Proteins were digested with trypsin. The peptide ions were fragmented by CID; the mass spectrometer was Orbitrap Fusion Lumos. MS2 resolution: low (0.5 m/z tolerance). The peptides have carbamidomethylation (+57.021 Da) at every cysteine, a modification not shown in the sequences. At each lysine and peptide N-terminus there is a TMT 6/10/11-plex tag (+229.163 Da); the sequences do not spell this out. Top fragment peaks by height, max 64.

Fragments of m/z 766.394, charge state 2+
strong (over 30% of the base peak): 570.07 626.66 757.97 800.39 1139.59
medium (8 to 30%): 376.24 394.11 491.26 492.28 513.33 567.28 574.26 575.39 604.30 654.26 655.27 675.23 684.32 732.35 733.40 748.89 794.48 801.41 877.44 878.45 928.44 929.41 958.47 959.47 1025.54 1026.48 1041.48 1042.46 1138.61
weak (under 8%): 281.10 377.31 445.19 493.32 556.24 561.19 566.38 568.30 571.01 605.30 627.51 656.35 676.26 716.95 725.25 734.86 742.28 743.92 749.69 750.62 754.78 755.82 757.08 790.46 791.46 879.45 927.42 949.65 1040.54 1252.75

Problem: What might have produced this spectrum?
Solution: QSEPEPQILDF [high]

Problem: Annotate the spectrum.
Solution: 281.10 -> y2, 376.24 -> y3-H2O, 394.11 -> y3, 445.19 -> b2, 556.24 -> b3-H2O, 574.26 -> b3, 654.26 -> b4-NH3, 732.35 -> y6, 800.39 -> b5, 958.47 -> y8, 1025.54 -> b7, 1138.61 -> b8

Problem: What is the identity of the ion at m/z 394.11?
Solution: m/z 394.11 is due to y3, that is, the last 3 residues (LDF), charge 1+.

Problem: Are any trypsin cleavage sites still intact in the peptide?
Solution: Zero.

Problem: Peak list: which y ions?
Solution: y2, y3, y6 and y8.